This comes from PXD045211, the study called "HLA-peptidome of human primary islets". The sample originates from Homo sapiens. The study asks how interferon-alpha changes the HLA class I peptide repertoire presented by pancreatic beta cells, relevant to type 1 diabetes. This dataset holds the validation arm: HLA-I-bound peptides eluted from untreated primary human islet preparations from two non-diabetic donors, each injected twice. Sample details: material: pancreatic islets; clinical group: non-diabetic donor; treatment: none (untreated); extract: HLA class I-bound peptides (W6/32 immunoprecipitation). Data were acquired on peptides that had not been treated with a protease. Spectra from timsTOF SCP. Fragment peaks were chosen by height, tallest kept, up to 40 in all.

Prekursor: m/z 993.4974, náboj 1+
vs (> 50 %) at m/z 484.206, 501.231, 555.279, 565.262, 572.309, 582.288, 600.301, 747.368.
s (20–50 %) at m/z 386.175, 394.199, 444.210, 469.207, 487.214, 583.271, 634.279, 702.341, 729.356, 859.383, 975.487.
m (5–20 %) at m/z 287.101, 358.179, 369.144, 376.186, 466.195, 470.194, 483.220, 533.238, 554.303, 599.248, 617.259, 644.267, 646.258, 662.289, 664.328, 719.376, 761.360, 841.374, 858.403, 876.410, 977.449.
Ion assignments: 287.101 internal DNG | 376.186 y3-H2O | 394.199 y3 | 444.210 b4 | 483.220 b5-H2O | 484.206 b5-NH3 | 501.231 b5 | 572.309 a6 | 582.288 b6-H2O | 583.271 b6-NH3 | 600.301 b6 | 664.328 y6 | 719.376 a7 | 729.356 b7-H2O | 747.368 b7 | 858.403 b8-H2O | 859.383 b8-NH3 | 876.410 b8 | 975.487 prec-H2O
Best candidate: TIDNGVFEV
Chance of being right: 0.99
Alternative assignments: none found
Formula: C44H68N10O16 | Calculated mass: 992.4815 Da | Share of listed intensity explained: 62% | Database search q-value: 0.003 | Protein: Endoplasmic reticulum chaperone BiP (HSPA5, P11021) | Protein positions: 236-244 | Protein's organism: Homo sapiens | Measured neutral mass: 992.490 Da